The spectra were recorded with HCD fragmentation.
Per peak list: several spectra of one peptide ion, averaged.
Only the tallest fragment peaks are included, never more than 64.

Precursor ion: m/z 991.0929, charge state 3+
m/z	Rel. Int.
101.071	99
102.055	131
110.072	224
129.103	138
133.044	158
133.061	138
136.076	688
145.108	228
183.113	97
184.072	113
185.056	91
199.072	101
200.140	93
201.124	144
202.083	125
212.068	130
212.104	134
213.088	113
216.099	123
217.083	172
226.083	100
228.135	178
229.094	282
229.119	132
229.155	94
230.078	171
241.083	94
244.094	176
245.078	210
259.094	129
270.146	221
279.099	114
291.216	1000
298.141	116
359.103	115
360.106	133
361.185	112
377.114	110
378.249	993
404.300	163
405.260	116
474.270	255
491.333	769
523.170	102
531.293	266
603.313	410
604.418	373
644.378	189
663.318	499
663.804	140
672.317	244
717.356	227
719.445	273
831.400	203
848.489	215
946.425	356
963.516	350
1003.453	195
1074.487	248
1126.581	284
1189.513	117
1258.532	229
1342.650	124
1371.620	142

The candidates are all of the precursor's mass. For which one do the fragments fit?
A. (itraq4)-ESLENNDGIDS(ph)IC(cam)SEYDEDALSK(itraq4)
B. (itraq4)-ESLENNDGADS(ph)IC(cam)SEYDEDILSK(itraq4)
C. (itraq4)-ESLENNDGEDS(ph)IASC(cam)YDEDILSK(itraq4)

Answer: B, (itraq4)-ESLENNDGADS(ph)IC(cam)SEYDEDILSK(itraq4). Matches (b and y ions) = 10 for A, 18 for B and 15 for C.

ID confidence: highly likely, 90%
Runners-up: (itraq4)-ESLENNDGADSIC(cam)S(ph)EYDEDILSK(itraq4) - less likely, 5%
Ions assigned for the first candidate: 291.216: y1, 378.249: y2, 491.333: y3, 136.076: immonium Y, 663.318: y10-NH3++, 603.313: b4, 604.418: y4, 946.425: b7, 963.516: y7, 1126.581: y8, 229.094: internal NN, 719.445: y5, 474.270: b3, 1074.487: b9, 1258.532: b11-H3PO4, 145.108: cleaved tag, 717.356: b5, 848.489: y6, 245.078: internal DE, 831.400: b6, 1003.453: b8, 244.094: internal EN, 217.083: internal SE, 230.078: internal ND, 133.044: immonium C(cam), 201.124: internal SL, 1371.620: b12-H3PO4, 360.106: internal DED, 229.119: internal DI, 102.055: immonium E, 202.083: internal ND-CO, 1342.650: y10, 216.099: internal EN-CO, 1189.513: b10, 359.103: internal C(cam)SE-H2O, 279.099: internal YD, 361.185: b2, 377.114: internal C(cam)SE, 523.170: internal YDED, 199.072: internal SE-H2O, 226.083: internal EN-H2O, 183.113: internal SL-H2O